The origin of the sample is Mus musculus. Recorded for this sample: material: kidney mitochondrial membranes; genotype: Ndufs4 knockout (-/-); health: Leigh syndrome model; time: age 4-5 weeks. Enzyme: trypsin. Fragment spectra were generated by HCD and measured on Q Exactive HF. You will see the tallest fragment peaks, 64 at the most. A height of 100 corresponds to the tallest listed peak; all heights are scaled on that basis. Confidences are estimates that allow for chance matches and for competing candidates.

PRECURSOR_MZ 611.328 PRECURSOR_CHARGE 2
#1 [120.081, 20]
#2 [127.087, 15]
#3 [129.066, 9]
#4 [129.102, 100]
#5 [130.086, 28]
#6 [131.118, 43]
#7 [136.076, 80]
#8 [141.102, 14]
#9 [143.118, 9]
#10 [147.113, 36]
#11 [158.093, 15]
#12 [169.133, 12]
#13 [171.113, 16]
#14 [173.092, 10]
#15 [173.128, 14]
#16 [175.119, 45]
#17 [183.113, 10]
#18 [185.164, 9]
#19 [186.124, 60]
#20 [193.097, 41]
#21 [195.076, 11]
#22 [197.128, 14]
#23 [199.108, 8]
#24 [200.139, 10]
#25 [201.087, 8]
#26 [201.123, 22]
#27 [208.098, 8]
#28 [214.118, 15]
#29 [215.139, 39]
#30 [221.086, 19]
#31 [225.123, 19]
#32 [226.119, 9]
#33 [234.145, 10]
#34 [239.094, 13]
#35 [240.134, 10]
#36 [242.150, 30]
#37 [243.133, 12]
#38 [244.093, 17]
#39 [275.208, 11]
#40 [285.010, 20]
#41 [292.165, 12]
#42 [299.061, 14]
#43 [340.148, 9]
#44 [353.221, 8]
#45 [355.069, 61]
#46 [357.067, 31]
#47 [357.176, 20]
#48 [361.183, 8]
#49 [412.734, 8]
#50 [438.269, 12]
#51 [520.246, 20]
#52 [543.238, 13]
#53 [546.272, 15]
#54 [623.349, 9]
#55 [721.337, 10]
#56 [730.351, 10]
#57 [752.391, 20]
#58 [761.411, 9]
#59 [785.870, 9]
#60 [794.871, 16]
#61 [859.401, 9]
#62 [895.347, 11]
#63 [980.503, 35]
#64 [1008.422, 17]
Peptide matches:
  LQDIENAYKK	99%
Bonds covered: 7 of 9; Protein match: NADH dehydrogenase [ubiquinone] 1 alpha subcomplex subunit 10, mitochondrial (Ndufa10, Q99LC3); Protein's organism: Mus musculus; Observed mass: 1220.641 Da; Specificity: one end was not made by the enzyme
Peak assignments: 129.102 y1-H2O | 130.086 y1-NH3 | 136.076 Y immonium | 147.113 y1 | 225.123 b2-NH3 | 242.150 b2 | 275.208 y2 | 340.148 b3-NH3 | 357.176 b3 | 438.269 y3 | 546.272 y9-NH3++ | 623.349 y5 | 752.391 y6 | 980.503 y8